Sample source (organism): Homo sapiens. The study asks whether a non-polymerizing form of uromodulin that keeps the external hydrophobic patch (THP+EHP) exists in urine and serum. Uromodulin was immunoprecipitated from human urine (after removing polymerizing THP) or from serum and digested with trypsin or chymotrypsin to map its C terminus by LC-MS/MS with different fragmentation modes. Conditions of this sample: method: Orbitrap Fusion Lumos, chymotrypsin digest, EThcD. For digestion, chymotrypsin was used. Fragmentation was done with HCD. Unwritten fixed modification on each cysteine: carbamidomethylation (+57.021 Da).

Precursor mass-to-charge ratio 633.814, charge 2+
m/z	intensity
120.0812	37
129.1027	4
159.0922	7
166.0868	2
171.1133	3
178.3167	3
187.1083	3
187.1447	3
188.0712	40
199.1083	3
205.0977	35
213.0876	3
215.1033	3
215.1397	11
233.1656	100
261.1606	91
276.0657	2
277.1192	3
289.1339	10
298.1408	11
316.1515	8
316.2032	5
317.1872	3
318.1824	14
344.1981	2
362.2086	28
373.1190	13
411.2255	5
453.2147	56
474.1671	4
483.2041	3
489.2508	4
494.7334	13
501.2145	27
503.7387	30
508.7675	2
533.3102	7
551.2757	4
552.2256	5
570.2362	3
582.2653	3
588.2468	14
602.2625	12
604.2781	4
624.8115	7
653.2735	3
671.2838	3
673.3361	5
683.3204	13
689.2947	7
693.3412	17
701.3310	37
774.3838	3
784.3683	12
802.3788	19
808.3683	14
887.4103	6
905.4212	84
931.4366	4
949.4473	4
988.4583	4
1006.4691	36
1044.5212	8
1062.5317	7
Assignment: FLTPDCKSLW 0.99
Cleavages seen: 7 of 9; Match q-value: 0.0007
Peak annotations: {"y1": 205.0977, "y2": 318.1824, "y4": 533.3102, "y5": 693.3412, "y6": 808.3683, "y7": 905.4212, "y7 2+": 453.2147, "y8": 1006.4691, "y8 2+": 503.7387, "b2": 261.1606, "b3": 362.2086, "b8": 949.4473, "b9": 1062.5317, "y7-H2O": 887.4103, "y8-H2O": 988.4583, "y8-H2O 2+": 494.7334, "y9-H2O 2+": 551.2757, "b3-H2O": 344.1981, "b8-H2O": 931.4366, "b9-H2O": 1044.5212, "a2": 233.1656, "precursor-H2O 2+": 624.8115, "internal TP-CO": 171.1133, "internal LT-CO": 187.1447, "internal TP": 199.1083, "internal PD": 213.0876, "internal LT": 215.1397, "internal DC": 276.0657, "internal CK": 289.1339, "internal PDC": 373.1190, "internal TPDC": 474.1671, "internal CKSL": 489.2508, "internal PDCK": 501.2145, "internal PDCKS": 588.2468, "internal PDCKSL": 701.3310, "Imm-F": 120.0812, "Imm-W": 159.0922}